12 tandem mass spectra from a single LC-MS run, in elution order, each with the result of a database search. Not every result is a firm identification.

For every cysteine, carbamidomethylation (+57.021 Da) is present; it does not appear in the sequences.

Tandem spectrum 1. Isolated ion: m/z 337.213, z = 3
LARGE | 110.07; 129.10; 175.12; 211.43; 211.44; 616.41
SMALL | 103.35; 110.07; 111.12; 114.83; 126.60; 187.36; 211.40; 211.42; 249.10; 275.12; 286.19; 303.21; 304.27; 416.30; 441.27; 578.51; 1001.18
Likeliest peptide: KHQSLLKR
Conf.: very likely
Labelled peaks: 175.12: y1 | 303.21: y2 | 416.30: y3 | 616.41: y5 | 441.27: y7^2 | 286.19: y2-NH3 | 110.07: Imm-H

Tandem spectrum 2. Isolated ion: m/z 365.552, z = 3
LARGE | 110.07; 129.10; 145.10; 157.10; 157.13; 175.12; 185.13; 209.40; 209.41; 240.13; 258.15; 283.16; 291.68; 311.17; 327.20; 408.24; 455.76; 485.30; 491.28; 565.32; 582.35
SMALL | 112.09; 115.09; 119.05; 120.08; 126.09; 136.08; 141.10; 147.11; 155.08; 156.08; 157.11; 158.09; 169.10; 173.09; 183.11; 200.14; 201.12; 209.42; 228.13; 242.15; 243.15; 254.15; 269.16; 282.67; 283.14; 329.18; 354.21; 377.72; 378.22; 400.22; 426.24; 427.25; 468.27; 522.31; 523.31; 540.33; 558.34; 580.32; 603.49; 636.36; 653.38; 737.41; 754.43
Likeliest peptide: not identified

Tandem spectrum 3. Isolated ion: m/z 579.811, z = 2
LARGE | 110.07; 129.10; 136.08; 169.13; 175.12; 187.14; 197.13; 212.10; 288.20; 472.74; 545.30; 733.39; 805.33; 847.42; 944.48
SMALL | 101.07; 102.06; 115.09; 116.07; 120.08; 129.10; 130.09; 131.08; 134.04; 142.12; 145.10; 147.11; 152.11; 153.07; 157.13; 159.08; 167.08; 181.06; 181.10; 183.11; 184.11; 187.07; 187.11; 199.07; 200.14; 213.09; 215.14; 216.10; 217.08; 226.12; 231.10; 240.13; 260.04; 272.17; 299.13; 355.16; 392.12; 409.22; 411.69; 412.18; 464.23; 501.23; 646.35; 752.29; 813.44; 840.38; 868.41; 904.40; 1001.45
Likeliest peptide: LTPNSTGAEIR
Conf.: near certain
Labelled peaks: 175.12: y1 | 288.20: y2 | 545.30: y5 | 646.35: y6 | 733.39: y7 | 847.42: y8 | 944.48: y9 | 472.74: y9^2 | 215.14: b2 | 464.23: y9-NH3^2 | 197.13: b2-H2O | 187.14: a2 | 299.13: internal-PNS | 102.06: Imm-E

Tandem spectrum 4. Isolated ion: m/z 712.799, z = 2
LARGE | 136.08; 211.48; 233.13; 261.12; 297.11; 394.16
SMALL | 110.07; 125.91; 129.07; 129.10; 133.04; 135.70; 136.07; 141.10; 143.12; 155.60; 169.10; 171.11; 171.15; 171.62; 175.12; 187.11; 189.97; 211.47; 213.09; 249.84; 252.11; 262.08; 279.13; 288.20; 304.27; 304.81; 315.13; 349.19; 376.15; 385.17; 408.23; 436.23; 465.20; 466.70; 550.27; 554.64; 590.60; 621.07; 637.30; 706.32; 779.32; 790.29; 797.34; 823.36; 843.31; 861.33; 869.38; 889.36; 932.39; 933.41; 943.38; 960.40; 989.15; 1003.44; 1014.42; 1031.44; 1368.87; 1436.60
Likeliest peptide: unassigned

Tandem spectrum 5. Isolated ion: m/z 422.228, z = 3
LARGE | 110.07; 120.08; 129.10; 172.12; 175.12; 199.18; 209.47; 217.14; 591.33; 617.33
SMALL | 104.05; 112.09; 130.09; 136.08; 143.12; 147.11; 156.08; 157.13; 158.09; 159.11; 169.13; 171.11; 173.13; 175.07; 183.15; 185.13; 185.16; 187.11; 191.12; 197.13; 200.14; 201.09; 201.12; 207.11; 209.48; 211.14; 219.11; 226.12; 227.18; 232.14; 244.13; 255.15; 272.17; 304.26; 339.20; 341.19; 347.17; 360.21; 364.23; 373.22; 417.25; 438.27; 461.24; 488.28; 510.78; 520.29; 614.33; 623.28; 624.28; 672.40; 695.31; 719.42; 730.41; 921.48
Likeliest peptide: unknown

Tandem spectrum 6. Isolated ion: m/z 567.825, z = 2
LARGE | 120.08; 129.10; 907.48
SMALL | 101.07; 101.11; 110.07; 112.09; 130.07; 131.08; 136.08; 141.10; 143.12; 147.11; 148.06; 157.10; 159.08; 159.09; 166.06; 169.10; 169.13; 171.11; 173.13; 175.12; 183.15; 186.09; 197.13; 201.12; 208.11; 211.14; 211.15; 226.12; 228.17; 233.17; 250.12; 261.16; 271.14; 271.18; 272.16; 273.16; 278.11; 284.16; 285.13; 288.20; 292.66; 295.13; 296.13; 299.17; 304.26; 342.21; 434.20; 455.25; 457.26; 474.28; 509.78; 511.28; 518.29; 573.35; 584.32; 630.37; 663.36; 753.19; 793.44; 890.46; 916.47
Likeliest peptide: VKNYGVWLR
Conf.: near certain
Labelled peaks: 175.12: y1 | 288.20: y2 | 474.28: y3 | 573.35: y4 | 630.37: y5 | 793.44: y6 | 907.48: y7 | 518.29: y8^2 | 228.17: b2 | 342.21: b3 | 271.18: y2-NH3 | 457.26: y3-NH3 | 890.46: y7-NH3 | 509.78: y8-NH3^2 | 211.14: b2-NH3 | 434.20: internal-NYGV | 101.11: Imm-K | 112.09: Imm-R-NH3 | 136.08: Imm-Y | 159.09: Imm-W

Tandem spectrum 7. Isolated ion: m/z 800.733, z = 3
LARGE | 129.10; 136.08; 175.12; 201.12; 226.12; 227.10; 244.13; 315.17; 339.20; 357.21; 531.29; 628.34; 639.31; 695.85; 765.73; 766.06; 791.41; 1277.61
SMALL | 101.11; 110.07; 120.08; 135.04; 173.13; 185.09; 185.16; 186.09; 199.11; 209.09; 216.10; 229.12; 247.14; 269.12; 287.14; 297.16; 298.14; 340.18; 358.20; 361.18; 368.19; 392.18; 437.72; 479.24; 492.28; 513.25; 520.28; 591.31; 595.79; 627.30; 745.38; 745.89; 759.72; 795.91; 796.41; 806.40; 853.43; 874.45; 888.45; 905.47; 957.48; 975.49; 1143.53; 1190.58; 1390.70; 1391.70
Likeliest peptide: unassigned

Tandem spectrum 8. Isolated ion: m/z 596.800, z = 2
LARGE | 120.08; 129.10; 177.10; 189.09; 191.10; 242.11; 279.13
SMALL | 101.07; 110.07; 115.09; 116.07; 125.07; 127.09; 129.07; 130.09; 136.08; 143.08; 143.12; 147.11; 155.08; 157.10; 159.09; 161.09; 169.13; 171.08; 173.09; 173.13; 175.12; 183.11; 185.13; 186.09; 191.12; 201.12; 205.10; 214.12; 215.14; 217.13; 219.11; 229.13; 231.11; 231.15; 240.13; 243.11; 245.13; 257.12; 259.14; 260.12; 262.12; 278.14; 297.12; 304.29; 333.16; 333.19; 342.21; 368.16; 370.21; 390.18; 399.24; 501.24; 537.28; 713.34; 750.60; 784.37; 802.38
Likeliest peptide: GVGFGQGAGALSTA
Conf.: likely
Labelled peaks: 191.10: y2 | 278.14: y3 | 157.10: b2 | 214.12: b3 | 802.38: b10 | 173.09: y2-H2O | 260.12: y3-H2O | 713.34: b9-H2O | 784.37: b10-H2O | 129.10: a2 | 186.09: internal-GAG | 243.11: internal-GQG | 257.12: internal-QGA | 262.12: internal-GFG | 333.16: internal-FGQ | 390.18: internal-GFGQ | 101.07: Imm-Q | 120.08: Imm-F

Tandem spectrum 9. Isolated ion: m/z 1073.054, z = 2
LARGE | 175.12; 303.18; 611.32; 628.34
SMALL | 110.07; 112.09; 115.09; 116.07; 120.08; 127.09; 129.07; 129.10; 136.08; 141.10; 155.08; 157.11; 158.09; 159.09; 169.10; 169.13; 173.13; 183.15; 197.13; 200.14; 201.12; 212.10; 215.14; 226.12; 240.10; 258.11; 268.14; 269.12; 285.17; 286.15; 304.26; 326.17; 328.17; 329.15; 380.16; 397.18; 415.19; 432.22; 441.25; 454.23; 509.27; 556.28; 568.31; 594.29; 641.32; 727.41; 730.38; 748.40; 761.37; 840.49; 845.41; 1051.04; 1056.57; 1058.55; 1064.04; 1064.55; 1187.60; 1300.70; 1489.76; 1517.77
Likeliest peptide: no reliable match

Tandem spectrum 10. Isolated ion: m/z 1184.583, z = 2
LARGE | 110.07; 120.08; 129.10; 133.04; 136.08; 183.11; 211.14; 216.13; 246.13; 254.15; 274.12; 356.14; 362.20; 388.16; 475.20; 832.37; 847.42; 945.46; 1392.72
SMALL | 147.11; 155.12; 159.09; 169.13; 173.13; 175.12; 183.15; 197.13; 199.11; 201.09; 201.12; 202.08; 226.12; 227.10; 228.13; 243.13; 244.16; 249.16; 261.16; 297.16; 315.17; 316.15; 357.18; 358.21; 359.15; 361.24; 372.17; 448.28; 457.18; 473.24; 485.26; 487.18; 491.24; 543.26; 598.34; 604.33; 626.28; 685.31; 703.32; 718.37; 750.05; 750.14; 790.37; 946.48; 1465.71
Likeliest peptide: LSAAEGNFLGDYALVENLETNK
Conf.: near certain
Labelled peaks: 147.11: y1 | 261.16: y2 | 362.20: y3 | 491.24: y4 | 604.33: y5 | 718.37: y6 | 847.42: y7 | 946.48: y8 | 1465.71: y13 | 201.12: b2 | 790.37: b8 | 129.10: y1-H2O | 473.24: y4-H2O | 183.11: b2-H2O | 254.15: b3-H2O | 626.28: b7-NH3 | 173.13: a2 | 244.16: a3 | 357.18: internal-ENL | 359.15: internal-SAAE | 120.08: Imm-F | 136.08: Imm-Y

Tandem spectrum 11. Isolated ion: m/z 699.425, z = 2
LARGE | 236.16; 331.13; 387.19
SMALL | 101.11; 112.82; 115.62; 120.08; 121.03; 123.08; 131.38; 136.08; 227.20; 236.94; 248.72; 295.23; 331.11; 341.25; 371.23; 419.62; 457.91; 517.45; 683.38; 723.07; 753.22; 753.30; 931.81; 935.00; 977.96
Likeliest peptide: not identified

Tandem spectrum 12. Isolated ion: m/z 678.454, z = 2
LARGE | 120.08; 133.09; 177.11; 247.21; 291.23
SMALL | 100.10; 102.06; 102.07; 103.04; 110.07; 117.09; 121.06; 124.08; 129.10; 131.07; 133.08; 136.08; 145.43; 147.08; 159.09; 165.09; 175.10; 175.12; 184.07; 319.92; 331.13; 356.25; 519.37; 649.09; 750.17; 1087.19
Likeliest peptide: unassigned

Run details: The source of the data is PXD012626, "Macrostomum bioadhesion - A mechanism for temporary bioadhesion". The sample was sourced from Macrostomum lignano. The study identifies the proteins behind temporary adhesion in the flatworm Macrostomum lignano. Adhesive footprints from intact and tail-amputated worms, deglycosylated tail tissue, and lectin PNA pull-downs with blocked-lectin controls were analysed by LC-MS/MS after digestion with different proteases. Sample conditions: strain: DV1. Cleaved with trypsin. Recorded with HCD fragmentation (instrument: Q Exactive).